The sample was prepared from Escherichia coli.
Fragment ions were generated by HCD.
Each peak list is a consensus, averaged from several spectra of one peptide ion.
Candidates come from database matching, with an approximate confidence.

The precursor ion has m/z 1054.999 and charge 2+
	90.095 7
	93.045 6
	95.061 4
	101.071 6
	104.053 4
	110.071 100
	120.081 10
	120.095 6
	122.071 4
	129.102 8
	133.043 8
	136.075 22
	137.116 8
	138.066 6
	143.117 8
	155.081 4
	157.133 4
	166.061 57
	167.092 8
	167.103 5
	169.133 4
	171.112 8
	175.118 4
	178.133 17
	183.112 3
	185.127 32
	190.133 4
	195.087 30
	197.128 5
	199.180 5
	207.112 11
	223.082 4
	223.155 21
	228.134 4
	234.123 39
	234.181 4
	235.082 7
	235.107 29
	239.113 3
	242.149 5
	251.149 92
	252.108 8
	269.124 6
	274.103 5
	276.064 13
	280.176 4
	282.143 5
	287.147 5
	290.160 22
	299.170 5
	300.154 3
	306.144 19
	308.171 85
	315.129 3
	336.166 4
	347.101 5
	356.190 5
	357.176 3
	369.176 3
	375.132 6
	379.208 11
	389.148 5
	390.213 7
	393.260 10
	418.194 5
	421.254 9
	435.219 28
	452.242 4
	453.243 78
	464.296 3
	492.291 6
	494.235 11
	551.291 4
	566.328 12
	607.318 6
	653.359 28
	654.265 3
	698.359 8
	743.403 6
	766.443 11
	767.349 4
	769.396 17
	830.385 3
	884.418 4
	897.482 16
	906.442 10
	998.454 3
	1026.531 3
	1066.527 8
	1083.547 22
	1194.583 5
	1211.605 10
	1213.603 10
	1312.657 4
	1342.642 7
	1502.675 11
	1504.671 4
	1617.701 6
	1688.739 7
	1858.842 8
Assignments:
185.127 → y1
299.170 → y2
356.190 → y3
453.243 → y4
566.328 → y5
653.359 → y6
766.443 → y7
897.482 → y8
1026.531 → y9
1083.547 → y10
1211.605 → y11
1342.642 → y12
1502.675 → y13
1617.701 → y14
1688.739 → y15
1858.842 → y17
998.454 → y18^2+
251.149 → b2
308.171 → b3
421.254 → b4
492.291 → b5
607.318 → b6
767.349 → b7
282.143 → y2-17
1066.527 → y10-17
1194.583 → y11-17
290.160 → b3-18
223.155 → a2
280.176 → a3
393.260 → a4
464.296 → a5
143.117 → internal GL-28
155.081 → internal PG
167.092 → internal HG-28
171.112 → internal GL
195.087 → internal HG
242.149 → internal GLA
269.124 → internal PGN
276.064 → internal DC[Carbamidomethyl]
300.154 → internal LAD
315.129 → internal QGE
347.101 → internal ADC[Carbamidomethyl]
357.176 → internal GLAD
379.208 → internal HGLA
101.071 → immonium Q
104.053 → immonium M
110.071 → immonium H
133.043 → immonium C(cam)
Proposed peptides:
  IHGLADC[Carbamidomethyl]MQGEMISLPGNR[Label:13C(6)15N(4)] (prob. 0.99)
PTMs: carbamidomethylation on C7 and a heavy SILAC label on R19
Chemical formula: C80[13C]6H143N23[15N]4O28S3
Intensity explained: 62%
Protein: ATP synthase subunit alpha (atpA, P0ABB0)
Residues the ladder does not order: none